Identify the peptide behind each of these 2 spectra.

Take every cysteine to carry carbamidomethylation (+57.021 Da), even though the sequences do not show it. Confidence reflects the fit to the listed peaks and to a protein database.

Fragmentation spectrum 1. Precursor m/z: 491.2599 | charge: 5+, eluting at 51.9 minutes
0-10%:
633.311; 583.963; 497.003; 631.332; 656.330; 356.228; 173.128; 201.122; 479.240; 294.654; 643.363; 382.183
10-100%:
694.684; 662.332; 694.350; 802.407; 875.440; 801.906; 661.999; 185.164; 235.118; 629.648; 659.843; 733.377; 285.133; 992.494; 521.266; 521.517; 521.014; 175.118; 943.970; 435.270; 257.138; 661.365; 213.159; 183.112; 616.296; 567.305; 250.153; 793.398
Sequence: VLSAPPHFHFGQTNRTPEFLR via the M+1 peak, very likely
Peak identities:
  694.684 y17+++ isotope
  662.332 y16+++ isotope
  694.350 y17+++
  802.407 y13++ isotope
  875.440 y14++
  801.906 y13++
  661.999 y16+++
  185.164 a2
  235.118 internal PH
  629.648 y15+++
  733.377 y12++
  285.133 internal HF
  992.494 y16++
  175.118 y1
  943.970 y15++
  435.270 y3
  257.138 internal HF-CO
  661.365 y5
  213.159 b2
  183.112 internal LS-H2O
  616.296 internal PPHFH
  793.398 y13-NH3++
  583.963 y14+++
  631.332 y10++
  173.128 internal LS-CO
  201.122 internal LS
  479.240 internal PPHF
  382.183 internal PHF

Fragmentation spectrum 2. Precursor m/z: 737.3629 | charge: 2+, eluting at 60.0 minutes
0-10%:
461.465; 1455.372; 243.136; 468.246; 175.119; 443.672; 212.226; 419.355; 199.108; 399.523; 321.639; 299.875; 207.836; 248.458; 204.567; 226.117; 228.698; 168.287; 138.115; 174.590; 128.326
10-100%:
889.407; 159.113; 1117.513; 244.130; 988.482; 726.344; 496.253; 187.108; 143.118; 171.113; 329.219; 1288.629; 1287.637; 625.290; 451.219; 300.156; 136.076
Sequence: SVGLEVYTQ[+0.9840]SFSR, near certain
Peak identities:
  889.407 y7
  159.113 a2
  1117.513 y9
  244.130 b3
  988.482 y8
  726.344 y6
  496.253 y4
  187.108 b2
  143.118 internal GL-CO
  171.113 internal GL
  1287.637 y11
  625.290 y5
  300.156 internal GLE
  136.076 imm Y
  243.136 internal LE
  468.246 b5-H2O
  175.119 y1
  226.117 b3-H2O

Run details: Sample organism: Homo sapiens. Enzyme: trypsin. Acquired with HCD fragmentation.